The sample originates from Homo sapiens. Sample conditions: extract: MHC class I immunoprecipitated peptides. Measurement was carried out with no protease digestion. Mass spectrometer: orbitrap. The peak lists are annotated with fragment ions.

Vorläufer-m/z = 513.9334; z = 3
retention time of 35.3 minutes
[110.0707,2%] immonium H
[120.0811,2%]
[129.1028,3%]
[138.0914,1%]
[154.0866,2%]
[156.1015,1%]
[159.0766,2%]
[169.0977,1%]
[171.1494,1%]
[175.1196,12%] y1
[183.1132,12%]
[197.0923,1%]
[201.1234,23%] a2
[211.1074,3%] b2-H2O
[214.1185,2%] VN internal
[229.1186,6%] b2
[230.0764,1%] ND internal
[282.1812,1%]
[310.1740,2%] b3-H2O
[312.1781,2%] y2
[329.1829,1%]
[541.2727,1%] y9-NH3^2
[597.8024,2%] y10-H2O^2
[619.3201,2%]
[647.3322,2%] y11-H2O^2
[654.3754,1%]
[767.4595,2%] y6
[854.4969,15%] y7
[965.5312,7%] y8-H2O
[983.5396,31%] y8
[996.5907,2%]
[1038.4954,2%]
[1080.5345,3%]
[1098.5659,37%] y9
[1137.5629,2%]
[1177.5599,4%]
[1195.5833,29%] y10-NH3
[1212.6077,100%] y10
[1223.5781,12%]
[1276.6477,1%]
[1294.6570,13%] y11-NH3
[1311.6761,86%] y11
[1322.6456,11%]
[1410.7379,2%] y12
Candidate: EVVNDESSLVRHR 0.99
Modifications: none
Molecular formula: C63H106N22O23
Calculated mass: 1538.7801 Da
Error: -1.1 ppm
Cleavages seen: 9 of 12
Organism: Homo sapiens